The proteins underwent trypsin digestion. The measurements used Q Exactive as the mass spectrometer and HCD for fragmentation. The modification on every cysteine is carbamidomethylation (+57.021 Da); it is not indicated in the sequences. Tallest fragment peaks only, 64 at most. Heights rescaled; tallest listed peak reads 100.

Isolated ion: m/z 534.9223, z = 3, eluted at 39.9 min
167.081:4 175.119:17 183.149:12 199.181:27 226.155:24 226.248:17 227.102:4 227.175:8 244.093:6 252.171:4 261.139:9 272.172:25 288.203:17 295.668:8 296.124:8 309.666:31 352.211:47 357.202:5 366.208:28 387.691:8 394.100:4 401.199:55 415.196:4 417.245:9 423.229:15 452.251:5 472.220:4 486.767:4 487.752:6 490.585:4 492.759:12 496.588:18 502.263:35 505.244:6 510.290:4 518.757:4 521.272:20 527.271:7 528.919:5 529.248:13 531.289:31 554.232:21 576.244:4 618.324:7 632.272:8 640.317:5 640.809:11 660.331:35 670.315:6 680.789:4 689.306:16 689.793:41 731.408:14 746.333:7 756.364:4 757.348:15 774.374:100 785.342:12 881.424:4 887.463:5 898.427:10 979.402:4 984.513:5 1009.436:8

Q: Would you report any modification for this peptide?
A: Yes, phosphorylation on S5.

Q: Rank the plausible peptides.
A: PKPES[Phospho]PINENEIR, confident, 99%

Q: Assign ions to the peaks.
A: y1 = 175.119; y2 = 288.203; y3 = 417.245; y4 = 531.289; y5 = 660.331; y6 = 774.374; y6++ = 387.691; y7 = 887.463; y8 = 984.513; y8++ = 492.759; y11++ = 689.306; b2 = 226.155; b4 = 452.251; b7++ = 415.196; b8++ = 472.220; y6-H2O = 756.364; y6-NH3 = 757.348; y9-H3PO4++ = 527.271; y10-NH3++ = 632.272; y11-H3PO4++ = 640.317; y11-NH3++ = 680.789; b5-H3PO4 = 521.272; b5-H3PO4++ = 261.139; b6-H3PO4 = 618.324; b6-H3PO4++ = 309.666; b7-H3PO4 = 731.408; b7-H3PO4++ = 366.208; b8-H3PO4++ = 423.229; b9-H3PO4++ = 487.752; parent-H3PO4+++ = 502.263; parent-H2O+++ = 528.919; parent-NH3+++ = 529.248; internal-PE = 227.102; internal-NE = 244.093; internal-PES[Phospho] = 394.100